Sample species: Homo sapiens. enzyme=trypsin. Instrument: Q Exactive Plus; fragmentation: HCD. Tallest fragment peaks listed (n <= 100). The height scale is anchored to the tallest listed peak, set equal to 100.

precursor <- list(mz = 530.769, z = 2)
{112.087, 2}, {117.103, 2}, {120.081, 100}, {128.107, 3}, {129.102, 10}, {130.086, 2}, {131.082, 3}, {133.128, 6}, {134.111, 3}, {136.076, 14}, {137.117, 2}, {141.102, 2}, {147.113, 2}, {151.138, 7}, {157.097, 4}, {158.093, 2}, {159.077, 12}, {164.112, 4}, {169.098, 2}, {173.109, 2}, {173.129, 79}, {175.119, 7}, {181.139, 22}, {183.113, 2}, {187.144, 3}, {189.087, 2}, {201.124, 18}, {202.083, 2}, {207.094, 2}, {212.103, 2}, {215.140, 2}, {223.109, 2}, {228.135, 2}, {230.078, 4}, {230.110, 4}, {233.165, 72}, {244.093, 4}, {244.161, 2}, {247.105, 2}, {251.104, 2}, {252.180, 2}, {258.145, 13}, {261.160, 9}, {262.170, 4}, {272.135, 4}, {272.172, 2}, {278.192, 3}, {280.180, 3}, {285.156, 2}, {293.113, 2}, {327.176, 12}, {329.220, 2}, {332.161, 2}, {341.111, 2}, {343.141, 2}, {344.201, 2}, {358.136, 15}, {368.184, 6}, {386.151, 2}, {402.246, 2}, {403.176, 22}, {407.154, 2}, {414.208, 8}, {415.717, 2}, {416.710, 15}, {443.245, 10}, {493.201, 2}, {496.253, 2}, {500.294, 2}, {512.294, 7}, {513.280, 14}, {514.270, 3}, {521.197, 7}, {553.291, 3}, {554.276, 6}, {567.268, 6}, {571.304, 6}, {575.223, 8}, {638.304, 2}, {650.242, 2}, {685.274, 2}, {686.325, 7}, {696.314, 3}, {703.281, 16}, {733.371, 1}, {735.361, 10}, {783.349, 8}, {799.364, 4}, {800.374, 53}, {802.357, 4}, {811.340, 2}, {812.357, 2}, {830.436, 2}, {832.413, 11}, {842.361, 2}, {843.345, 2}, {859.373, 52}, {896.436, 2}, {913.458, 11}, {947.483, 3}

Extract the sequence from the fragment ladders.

Charge 2+ and m/z 530.769 put the neutral mass of the precursor at 1059.523 Da.

With water plus a proton (19.018) as the starting point, the y ladder from the C-terminus reads:
y1 151.138: +132.120 = K(+4.03)
y2 280.180: +129.042 = E
y3 443.245: +163.065 = Y
y4 571.304: +128.059 = Q
y5 686.325: +115.021 = D
y6 800.374: +114.049 = N
y7 913.458: +113.084 = L/I
From the last y ion up to MH+: 147.07 = F

The spectrum is assigned to FINDQYEK(+4), calculated mass 1059.517 Da. Note that the steps do not separate L from I.

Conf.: secure, 99%
Interpreted peaks: 120.081 immonium F, 133.128 y1-H2O, 134.111 y1-NH3, 136.076 immonium Y, 151.138 y1, 233.165 a2, 261.160 b2, 262.170 y2-H2O, 280.180 y2, 358.136 internal NDQ, 407.154 internal DQY, 443.245 y3, 521.197 internal NDQY, 553.291 y4-H2O, 554.276 y4-NH3, 571.304 y4, 686.325 y5, 783.349 y6-NH3, 800.374 y6, 896.436 y7-NH3, 913.458 y7